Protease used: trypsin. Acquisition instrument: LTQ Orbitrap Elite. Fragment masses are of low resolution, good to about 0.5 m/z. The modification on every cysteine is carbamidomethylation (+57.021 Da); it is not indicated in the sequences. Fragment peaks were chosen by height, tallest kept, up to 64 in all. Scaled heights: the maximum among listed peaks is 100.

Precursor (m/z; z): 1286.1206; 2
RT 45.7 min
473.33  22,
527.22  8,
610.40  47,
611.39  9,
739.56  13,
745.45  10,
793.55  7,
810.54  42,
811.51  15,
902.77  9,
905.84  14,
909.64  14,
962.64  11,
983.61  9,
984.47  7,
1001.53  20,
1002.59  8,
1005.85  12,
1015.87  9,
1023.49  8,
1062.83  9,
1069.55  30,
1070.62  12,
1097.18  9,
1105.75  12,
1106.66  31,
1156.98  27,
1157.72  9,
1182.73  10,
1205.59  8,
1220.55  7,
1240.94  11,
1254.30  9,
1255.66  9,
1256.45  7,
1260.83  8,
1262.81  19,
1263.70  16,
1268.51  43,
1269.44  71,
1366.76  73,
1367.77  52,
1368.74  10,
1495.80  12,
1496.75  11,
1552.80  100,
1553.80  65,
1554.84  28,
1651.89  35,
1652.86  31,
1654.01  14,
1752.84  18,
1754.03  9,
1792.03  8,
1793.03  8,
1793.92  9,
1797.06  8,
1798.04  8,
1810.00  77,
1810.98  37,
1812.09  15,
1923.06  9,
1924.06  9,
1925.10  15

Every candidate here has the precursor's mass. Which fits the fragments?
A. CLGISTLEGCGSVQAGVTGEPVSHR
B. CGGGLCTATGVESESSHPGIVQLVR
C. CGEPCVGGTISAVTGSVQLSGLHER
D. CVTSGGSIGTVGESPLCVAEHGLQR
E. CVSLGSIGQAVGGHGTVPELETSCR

Option D, CVTSGGSIGTVGESPLCVAEHGLQR. Matched b and y fragment ions: 1 for A, 3 for B, 6 for C, 20 for D and 4 for E.

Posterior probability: 0.99
Matched peaks:
y4 473.33
y5 610.40
y7 810.54
y8 909.64
y9 1069.55
y10 1182.73
y12 1366.76
y13 1495.80
y14 1552.80
y15 1651.89
y16 1752.84
y17 1810.00
y17(2+) 905.84
y18 1923.06
y19(2+) 1005.85
y21(2+) 1062.83
b13 1205.59
y7-NH3 793.55
y17-H2O 1792.03
y22-H2O(2+) 1097.18
b11-H2O 1001.53
y6 or y13-H2O(2+) 739.56
y5 13C 611.39
y7 13C 811.51
b11-H2O 13C 1002.59
y9 13C 1070.62
y12 13C 1367.77
y13 13C 1496.75
y14 13C 1553.80
y15 13C 1652.86
y16 13C 1754.03
y17-H2O 13C 1793.03
y17 13C 1810.98
y18 13C 1924.06